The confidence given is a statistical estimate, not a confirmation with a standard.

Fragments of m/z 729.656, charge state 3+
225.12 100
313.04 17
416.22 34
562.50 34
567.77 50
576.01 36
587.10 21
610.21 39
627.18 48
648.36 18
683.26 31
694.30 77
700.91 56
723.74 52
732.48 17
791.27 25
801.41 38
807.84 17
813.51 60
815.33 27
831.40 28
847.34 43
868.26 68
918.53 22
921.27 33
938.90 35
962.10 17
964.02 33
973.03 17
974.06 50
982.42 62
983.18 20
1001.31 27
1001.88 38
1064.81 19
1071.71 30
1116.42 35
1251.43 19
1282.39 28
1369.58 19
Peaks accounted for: 416.22 y4; 732.48 y7 +STQ; 847.34 y8 +D; 1071.71 y10 +HS; 694.30 y13^2 +SNN; 807.84 y15^2 +DI; 938.90 y18^2 +SSS; 982.42 y19^2 +S; 700.91 y20^3 +H; 225.12 b2 +SH; 801.41 b8; 1116.42 b11 +SNN; 627.18 b12^2 +H; 1369.58 y13-NH3; 973.03 y19-H2O^2; 813.51 b16-H2O^2; 723.74 prec-H2O^3
Rank 1: SHSSSSDISNNHSDSTQPATK
Posterior probability: 0.90
Calculated monoisotopic mass: 2185.9472 Da; Intensity explained: 51%; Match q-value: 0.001

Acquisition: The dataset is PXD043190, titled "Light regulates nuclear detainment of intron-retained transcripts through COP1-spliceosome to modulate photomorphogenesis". The material is from Arabidopsis thaliana. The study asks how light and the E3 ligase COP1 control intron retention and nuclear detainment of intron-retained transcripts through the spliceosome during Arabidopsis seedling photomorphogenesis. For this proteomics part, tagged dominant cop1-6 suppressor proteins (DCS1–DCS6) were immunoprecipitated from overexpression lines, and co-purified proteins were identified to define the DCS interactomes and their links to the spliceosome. Recorded for this sample: genotype: DCS6 overexpression (YFP tag); treatment: immunoprecipitation bait DCS6 (YFP tag). Proteins were cut into peptides with trypsin. Instrument used: Orbitrap Fusion. Fragmentation used: HCD. Expect fragment mass errors of up to 0.5 m/z.